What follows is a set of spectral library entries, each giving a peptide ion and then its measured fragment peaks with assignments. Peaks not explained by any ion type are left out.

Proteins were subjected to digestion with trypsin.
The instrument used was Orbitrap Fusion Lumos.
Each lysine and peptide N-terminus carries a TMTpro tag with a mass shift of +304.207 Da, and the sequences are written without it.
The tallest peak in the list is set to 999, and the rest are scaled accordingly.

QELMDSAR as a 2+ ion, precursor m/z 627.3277
175.119:239 [y1]
305.214:78 [whole tag]
315.177:47 [y3-H2O]
316.161:63 [y3-NH3]
333.188:999 [y3]
431.188:87 [y4-NH3]
433.275:132 [b1]
448.215:71 [y4]
562.317:270 [b2]
579.255:52 [y5]
618.325:35 [precursor-H2O^2]
675.399:217 [b3]
692.341:232 [y6]
806.440:70 [b4]
821.382:76 [y7]
921.468:301 [b5]
Match confidence: very strong

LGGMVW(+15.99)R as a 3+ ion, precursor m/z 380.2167
175.119:251 [y1]
305.214:479 [whole tag]
359.183:392 [y2-H2O]
360.165:79 [y2-NH3]
377.192:415 [y2]
390.304:132 [a1]
418.298:337 [b1]
458.249:50 [y3-H2O]
475.319:315 [b2]
476.261:767 [y3]
504.346:118 [a3]
532.341:999 [b3]
607.302:127 [y4]
635.387:145 [a4]
663.381:306 [b4]
664.325:64 [y5]
721.344:81 [y6]
Match confidence: strong

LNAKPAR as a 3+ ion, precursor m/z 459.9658
175.119:635 [y1]
229.129:117 [y2-NH3]
305.214:356 [whole tag]
326.182:645 [y3-NH3]
343.208:640 [y3]
390.304:109 [a1]
418.299:290 [b1]
480.799:157 [y6^2]
504.346:410 [a2]
518.343:999 [b4^2]
532.343:409 [b2]
602.388:334 [b6^2]
603.374:697 [b3]
846.548:81 [y5]
960.593:289 [y6]
Match confidence: very strong